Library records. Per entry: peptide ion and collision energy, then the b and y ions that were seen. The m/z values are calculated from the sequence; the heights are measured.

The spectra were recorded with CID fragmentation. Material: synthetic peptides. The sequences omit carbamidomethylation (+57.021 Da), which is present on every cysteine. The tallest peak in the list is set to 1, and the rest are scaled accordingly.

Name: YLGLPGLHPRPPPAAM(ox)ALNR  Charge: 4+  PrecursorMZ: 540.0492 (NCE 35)
175.119=0.02 = y1; 277.155=1.00 = b2; 289.162=0.05 = y2;
310.663=0.07 = y5^2; 334.176=0.12 = b3; 346.181=0.07 = y6^2;
401.233=0.01 = b11^3; 402.246=0.14 = y3; 426.242=0.05 = b8^2;
430.226=0.02 = y8^2; 436.240=0.01 = y12^3; 447.260=0.15 = b4;
465.935=0.01 = b13^3; 473.283=0.25 = y4; 489.614=0.01 = b14^3;
519.621=0.05 = y14^3; 527.279=0.20 = y10^2; 538.628=0.01 = y15^3;
552.819=0.01 = b10^2; 562.305=0.29 = b16^3; 585.984=0.15 = b17^3;
601.334=0.01 = b6; 601.346=0.01 = b11^2; 605.330=0.05 = y11^2;
608.674=0.07 = y17^3; 620.318=0.12 = y5; 623.678=0.03 = b18^3;
627.681=0.07 = y18^3; 649.872=0.02 = b12^2; 653.856=0.37 = y12^2;
661.693=0.01 = b19^3; 691.356=0.02 = y6; 714.419=0.01 = b7;
722.385=0.10 = y13^2; 733.917=0.07 = b14^2; 762.393=0.04 = y7;
769.436=0.29 = b15^2; 778.928=0.01 = y14^2; 851.477=0.01 = b8;
855.965=0.13 = y16^2; 859.445=0.01 = y8; 878.472=0.03 = b17^2;
912.507=0.01 = y17^2; 956.498=0.01 = y9; 1053.551=0.01 = y10;
1104.631=0.01 = b10

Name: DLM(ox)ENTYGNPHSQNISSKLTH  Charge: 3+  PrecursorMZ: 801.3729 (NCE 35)
229.118=0.01 = b2; 257.124=0.01 = y2; 293.171=0.01 = y5^2;
336.687=0.01 = y6^2; 370.208=0.01 = y3; 376.154=0.11 = b3;
393.229=0.01 = y7^2; 450.251=0.01 = y8^2; 498.303=0.01 = y4;
505.196=0.06 = b4; 514.280=0.01 = y9^2; 557.796=0.05 = y10^2;
585.336=0.01 = y5; 619.239=0.05 = b5; 626.326=0.07 = y11^2;
672.367=0.09 = y6; 674.852=0.67 = y12^2; 720.287=0.28 = b6;
731.873=0.17 = y13^2; 752.312=0.03 = b13^2; 760.384=1.00 = y14^2;
785.452=0.04 = y7; 809.334=0.01 = b14^2; 841.916=0.69 = y15^2;
883.350=0.11 = b7; 892.440=0.57 = y16^2; 899.495=0.03 = y8;
949.461=0.72 = y17^2; 1013.982=0.91 = y18^2; 1016.955=0.01 = b18^2;
1027.553=0.01 = y9; 1054.415=0.06 = b9; 1073.497=0.03 = b19^2;
1087.500=0.27 = y19^2; 1114.585=0.06 = y10; 1124.021=0.13 = b20^2;
1151.467=0.01 = b10; 1251.644=0.01 = y11; 1288.526=0.01 = b11;
1348.697=0.01 = y12; 1375.558=0.01 = b12; 1462.740=0.01 = y13;
1503.617=0.01 = b13; 1730.744=0.01 = b15

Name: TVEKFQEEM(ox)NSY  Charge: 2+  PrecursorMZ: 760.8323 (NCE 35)
269.113=0.04 = y2; 330.166=0.08 = b3; 367.198=0.01 = b6^2;
383.156=0.05 = y3; 458.261=0.09 = b4; 496.240=0.01 = b8^2;
530.192=0.15 = y4; 569.758=0.02 = b9^2; 596.253=0.02 = y9^2;
605.329=0.16 = b5; 626.779=0.09 = b10^2; 659.234=0.23 = y5;
660.774=0.42 = y10^2; 670.295=1.00 = b11^2; 710.308=0.01 = y11^2;
733.388=0.67 = b6; 788.277=0.26 = y6; 862.430=0.46 = b7;
916.335=0.11 = y7; 991.473=0.25 = b8; 1063.404=0.19 = y8;
1138.509=0.19 = b9; 1191.499=0.11 = y9; 1252.551=0.09 = b10;
1320.541=0.14 = y10; 1339.583=0.01 = b11

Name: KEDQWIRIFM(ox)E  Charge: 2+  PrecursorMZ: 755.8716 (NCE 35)
258.145=0.06 = b2; 295.096=0.29 = y2; 344.158=0.03 = b5^2;
356.178=0.09 = y5^2; 373.172=0.49 = b3; 400.701=0.01 = b6^2;
442.164=0.22 = y3; 478.751=0.05 = b7^2; 501.230=0.06 = b4;
505.760=0.01 = y7^2; 535.293=0.11 = b8^2; 555.248=0.07 = y4;
608.827=0.51 = b9^2; 627.303=0.07 = y9^2; 682.345=0.73 = b10^2;
687.310=0.15 = b5; 691.824=0.18 = y10^2; 711.349=1.00 = y5;
800.394=0.41 = b6; 824.433=0.58 = y6; 956.495=0.35 = b7;
1010.513=0.54 = y7; 1069.579=0.46 = b8; 1138.571=0.76 = y8;
1216.647=0.44 = b9; 1253.598=0.55 = y9; 1363.683=0.01 = b10;
1382.641=0.43 = y10

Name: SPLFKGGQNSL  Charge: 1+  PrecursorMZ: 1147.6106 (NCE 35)
333.177=0.01 = y3; 445.245=0.24 = b4; 518.257=0.04 = y5;
573.340=0.26 = b5; 575.278=0.04 = y6; 630.361=0.18 = b6;
687.382=0.15 = b7; 703.373=0.58 = y7; 815.441=0.41 = b8;
850.442=1.00 = y8; 929.484=0.42 = b9; 963.526=0.33 = y9;
1016.516=0.44 = b10; 1060.579=0.07 = y10

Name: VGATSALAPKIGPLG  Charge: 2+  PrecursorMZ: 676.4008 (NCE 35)
228.134=0.01 = b3; 286.176=0.07 = y3; 329.182=0.03 = b4;
341.218=0.01 = y7^2; 343.198=0.09 = y4; 416.214=0.04 = b5;
433.279=0.01 = y9^2; 456.282=0.10 = y5; 468.797=0.01 = y10^2;
487.251=0.12 = b6; 505.306=0.01 = b11^2; 512.313=0.02 = y11^2;
562.837=0.03 = y12^2; 582.343=0.32 = b13^2; 584.377=0.09 = y6;
598.356=0.03 = y13^2; 600.335=0.29 = b7; 638.885=0.18 = b14^2;
671.372=0.01 = b8; 681.429=0.37 = y7; 752.466=1.00 = y8;
768.425=0.02 = b9; 865.551=0.70 = y9; 896.520=0.02 = b10;
936.588=0.20 = y10; 1009.604=0.12 = b11; 1023.620=0.13 = y11;
1066.625=0.07 = b12; 1124.667=0.02 = y12; 1163.678=0.01 = b13;
1252.726=0.01 = y14

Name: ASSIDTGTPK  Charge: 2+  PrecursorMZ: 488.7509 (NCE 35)
147.113=0.03 = y1; 159.076=0.10 = b2; 244.166=1.00 = y2;
246.108=0.03 = b3; 252.145=0.01 = y5^2; 345.213=0.14 = y3;
359.193=0.15 = b4; 366.200=0.01 = y7^2; 402.235=0.15 = y4;
409.716=0.26 = y8^2; 453.232=0.09 = y9^2; 474.219=0.11 = b5;
503.282=0.18 = y5; 575.267=0.06 = b6; 618.309=0.60 = y6;
632.289=0.09 = b7; 731.393=0.18 = y7; 733.336=0.71 = b8;
818.425=0.60 = y8; 830.389=0.03 = b9; 905.457=0.02 = y9

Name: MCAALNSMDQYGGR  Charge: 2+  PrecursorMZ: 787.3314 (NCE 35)
232.140=0.02 = y2; 289.162=0.14 = y3; 292.078=0.10 = b2;
363.116=0.16 = b3; 434.153=0.17 = b4; 452.225=0.24 = y4;
457.195=0.01 = y8^2; 514.217=0.01 = y9^2; 547.237=0.22 = b5;
580.284=0.20 = y5; 606.277=0.01 = y11^2; 641.796=0.04 = y12^2;
661.280=0.12 = b6; 695.311=0.40 = y6; 721.811=0.13 = y13^2;
748.312=0.09 = b7; 826.351=0.30 = y7; 879.352=0.04 = b8;
913.383=0.58 = y8; 994.379=0.11 = b9; 1027.426=1.00 = y9;
1122.438=0.12 = b10; 1140.510=0.42 = y10; 1211.547=0.26 = y11;
1282.584=0.30 = y12; 1285.501=0.10 = b11; 1342.522=0.03 = b12;
1399.544=0.02 = b13; 1442.615=0.01 = y13

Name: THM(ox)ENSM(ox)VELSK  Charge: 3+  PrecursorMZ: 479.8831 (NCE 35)
147.113=0.04 = y1; 174.118=0.01 = y3^2; 234.145=0.15 = y2;
238.639=0.01 = y4^2; 239.114=0.06 = b2; 258.100=0.01 = b4^2;
288.174=0.10 = y5^2; 315.121=0.13 = b5^2; 347.229=0.23 = y3;
358.637=0.19 = b6^2; 361.691=0.21 = y6^2; 386.149=0.05 = b3;
405.207=0.39 = y7^2; 432.155=0.35 = b7^2; 462.229=0.34 = y8^2;
476.271=0.03 = y4; 515.192=0.07 = b4; 526.750=0.01 = y9^2;
546.210=0.13 = b9^2; 575.340=1.00 = y5; 600.268=0.04 = y10^2;
602.752=0.17 = b10^2; 629.235=0.38 = b5; 646.268=0.17 = b11^2;
716.267=0.08 = b6; 722.375=0.27 = y6; 809.407=0.08 = y7;
863.302=0.06 = b7; 923.450=0.01 = y8; 962.371=0.01 = b8;
1091.413=0.01 = b9

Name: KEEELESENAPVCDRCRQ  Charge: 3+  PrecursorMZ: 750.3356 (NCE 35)
232.108=0.01 = y3^2; 258.145=0.02 = b2; 303.178=0.01 = y2;
310.158=0.09 = y4^2; 315.161=0.01 = b5^2; 367.672=0.01 = y5^2;
379.682=0.01 = b6^2; 387.187=0.02 = b3; 423.198=0.01 = b7^2;
447.687=0.01 = y6^2; 463.208=0.01 = y3; 497.221=0.01 = y7^2;
516.230=0.02 = b4; 544.741=0.01 = b9^2; 545.748=0.07 = y8^2;
580.259=0.02 = b10^2; 581.266=0.06 = y9^2; 619.309=0.08 = y4;
629.314=0.05 = b5; 638.288=0.20 = y10^2; 678.320=0.01 = b12^2;
702.809=0.10 = y11^2; 734.336=0.01 = y5; 746.325=0.01 = y12^2;
758.335=0.02 = b13^2; 758.357=0.02 = b6; 810.846=0.40 = y13^2;
815.849=0.01 = b14^2; 845.389=0.02 = b7; 867.388=0.43 = y14^2;
893.899=0.01 = b15^2; 894.367=0.01 = y6; 931.910=0.34 = y15^2;
973.915=0.01 = b16^2; 974.431=0.05 = b8; 993.435=0.01 = y7;
996.431=0.77 = y16^2; 1051.965=0.27 = b17^2; 1060.952=1.00 = y17^2;
1088.474=0.01 = b9; 1090.488=0.01 = y8; 1159.511=0.04 = b10;
1161.525=0.01 = y9; 1256.564=0.01 = b11; 1275.568=0.01 = y10;
1355.633=0.01 = b12; 1515.663=0.01 = b13; 1630.690=0.02 = b14

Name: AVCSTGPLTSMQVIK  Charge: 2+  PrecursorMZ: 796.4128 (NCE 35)
260.197=0.05 = y2; 331.143=0.15 = b3; 359.265=0.10 = y3;
418.175=0.02 = b4; 460.268=0.02 = y8^2; 487.324=0.06 = y4;
519.223=0.08 = b5; 537.305=0.04 = y10^2; 576.245=0.16 = b6;
618.364=0.09 = y5; 631.345=0.04 = y12^2; 673.297=0.04 = b7;
705.396=0.33 = y6; 711.360=1.00 = y13^2; 760.894=0.08 = y14^2;
786.381=0.19 = b8; 806.444=0.19 = y7; 887.429=0.11 = b9;
919.528=0.02 = y8; 974.461=0.03 = b10; 1016.581=0.79 = y9;
1073.602=0.92 = y10; 1105.502=0.05 = b11; 1174.650=0.27 = y11;
1233.560=0.14 = b12; 1261.682=0.29 = y12; 1332.629=0.12 = b13;
1421.713=0.04 = y13; 1445.713=0.23 = b14